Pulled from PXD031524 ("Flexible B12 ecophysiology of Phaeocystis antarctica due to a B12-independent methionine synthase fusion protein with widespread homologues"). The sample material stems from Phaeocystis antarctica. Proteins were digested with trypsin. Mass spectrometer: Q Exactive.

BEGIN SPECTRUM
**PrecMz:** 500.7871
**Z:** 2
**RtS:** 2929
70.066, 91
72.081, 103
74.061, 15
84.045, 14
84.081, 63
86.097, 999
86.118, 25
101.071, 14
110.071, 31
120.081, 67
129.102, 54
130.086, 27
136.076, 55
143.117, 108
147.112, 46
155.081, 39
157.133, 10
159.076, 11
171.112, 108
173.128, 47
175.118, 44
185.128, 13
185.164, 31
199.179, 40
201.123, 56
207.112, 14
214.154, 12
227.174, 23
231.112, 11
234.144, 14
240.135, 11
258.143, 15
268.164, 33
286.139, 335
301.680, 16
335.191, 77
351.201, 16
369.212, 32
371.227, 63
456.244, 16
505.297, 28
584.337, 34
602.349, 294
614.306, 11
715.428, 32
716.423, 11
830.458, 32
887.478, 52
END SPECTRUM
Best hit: LGDLPGLTSK
Certainty: 0.99
Modified residues: none | Calculated monoisotopic mass: 999.5601 Da | Precursor mass error: -0.4 ppm | Explained intensity: 78% | Backbone bonds with an ion: 8 of 9 | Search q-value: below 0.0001 | Organism: Phaeocystis antarctica | Neutral mass: 999.560 Da | Stretches of unproven order: G6-L7
What each peak is: 147.112 [y1], 234.144 [y2], 335.191 [y3], 505.297 [y5], 602.349 [y6], 301.680 [y6^2+], 715.428 [y7], 830.458 [y8], 887.478 [y9], 171.112 [b2], 286.139 [b3], 129.102 [y1-18], 130.086 [y1-17], 584.337 [y6-18], 143.117 [a2], 258.143 [a3], 155.081 [PG internal], 268.164 [LPG internal], 369.212 [PGLT internal], 456.244 [PGLTS internal], 70.066 [imm. P], 74.061 [imm. T], 84.081 [imm. K-17], 86.097 [imm. L/I]